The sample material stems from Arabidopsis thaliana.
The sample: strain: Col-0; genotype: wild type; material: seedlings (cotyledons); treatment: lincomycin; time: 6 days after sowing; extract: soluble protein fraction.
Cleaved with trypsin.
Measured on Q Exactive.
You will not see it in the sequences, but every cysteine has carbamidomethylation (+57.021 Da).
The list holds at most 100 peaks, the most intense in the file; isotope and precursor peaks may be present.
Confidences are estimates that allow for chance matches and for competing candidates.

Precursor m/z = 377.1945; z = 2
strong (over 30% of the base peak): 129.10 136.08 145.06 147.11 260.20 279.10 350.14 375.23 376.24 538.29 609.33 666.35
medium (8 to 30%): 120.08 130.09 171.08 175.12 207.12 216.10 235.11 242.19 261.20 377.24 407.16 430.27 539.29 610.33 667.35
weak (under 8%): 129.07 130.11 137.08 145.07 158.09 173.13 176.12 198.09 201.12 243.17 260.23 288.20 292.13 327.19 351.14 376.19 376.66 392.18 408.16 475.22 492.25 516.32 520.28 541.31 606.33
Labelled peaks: y1 (147.11) | y2 (260.20) | y3 (375.23) | y4 (538.29) | y5 (609.33) | y6 (666.35) | b2 (145.06) | b3 (216.10) | y1-H2O (129.10) | y1-NH3 (130.09) | y2-H2O (242.19) | y2-NH3 (243.17) | y4-H2O (520.28) | b3-H2O (198.09) | internal GA (129.07) | internal AY-CO (207.12) | internal AY (235.11) | internal YD (279.10) | internal GAY (292.13) | internal AYD (350.14) | internal YDL (392.18) | internal GAYD (407.16) | imm Y (136.08) | y1-H2O 13C (130.11) | imm Y 13C (137.08) | y2 13C (261.20) | internal AYD 13C (351.14) | internal GAYD 13C (408.16) | y4 13C (539.29) | y5 13C (610.33) | y6 13C (667.35)
Candidate: SGAYDLK
Confidence in the match: confident, 99%
PTMs: none; Molecular formula: C33H52N8O12; Monoisotopic mass: 752.3705 Da; Error: +5.3 ppm; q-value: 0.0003; Neutral mass: 752.374 Da; Order not fixed by the main ion series: none